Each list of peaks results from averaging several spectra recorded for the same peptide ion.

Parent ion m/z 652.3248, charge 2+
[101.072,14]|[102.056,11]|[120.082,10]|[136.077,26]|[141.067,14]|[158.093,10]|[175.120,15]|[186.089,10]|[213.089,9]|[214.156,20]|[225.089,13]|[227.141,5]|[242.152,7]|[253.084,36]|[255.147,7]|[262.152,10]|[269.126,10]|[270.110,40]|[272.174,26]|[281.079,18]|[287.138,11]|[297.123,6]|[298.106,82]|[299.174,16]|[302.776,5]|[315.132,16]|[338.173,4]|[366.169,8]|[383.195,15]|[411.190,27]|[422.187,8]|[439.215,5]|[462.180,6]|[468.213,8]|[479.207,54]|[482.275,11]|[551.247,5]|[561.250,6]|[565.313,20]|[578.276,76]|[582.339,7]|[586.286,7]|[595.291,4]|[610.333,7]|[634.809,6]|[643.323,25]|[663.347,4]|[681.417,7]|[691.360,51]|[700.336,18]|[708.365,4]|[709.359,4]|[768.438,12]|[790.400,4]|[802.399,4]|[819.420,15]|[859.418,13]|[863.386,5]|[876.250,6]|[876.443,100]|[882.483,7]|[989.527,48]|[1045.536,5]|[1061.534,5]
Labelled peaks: 175.120 -> y1 +R, 422.187 -> y3 +CS(cam), 479.207 -> y4 +G, 578.276 -> y5 +V, 691.360 -> y6 +I, 819.420 -> y7 +Q, 876.443 -> y8 +G, 989.527 -> y9 +I, 186.089 -> b1 +(cam)-Q, 315.132 -> b2 +E, 882.483 -> b8, 462.180 -> y4-NH3, 561.250 -> y5-NH3, 802.399 -> y7-NH3, 859.418 -> y8-NH3, 297.123 -> b2-H2O, 298.106 -> b2-NH3, 411.190 -> b3-NH3, 468.213 -> b4-NH3, 595.291 -> b5-H2O, 709.359 -> b6-NH3, 158.093 -> a1, 287.138 -> a2, 643.323 -> precursor-H2O++, 214.156 -> internal QI-CO, 242.152 -> internal QI, 299.174 -> internal IGQ, 101.072 -> imm(Q), 102.056 -> imm(E)
Proposed peptide: (cam)-QEIGQIVGCS(cam)R, probability 0.55 / QE(cam)IGQIVGCS(cam)R, probability 0.45

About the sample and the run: In terms of species, the sample is from Escherichia coli. Precursors were fragmented using HCD.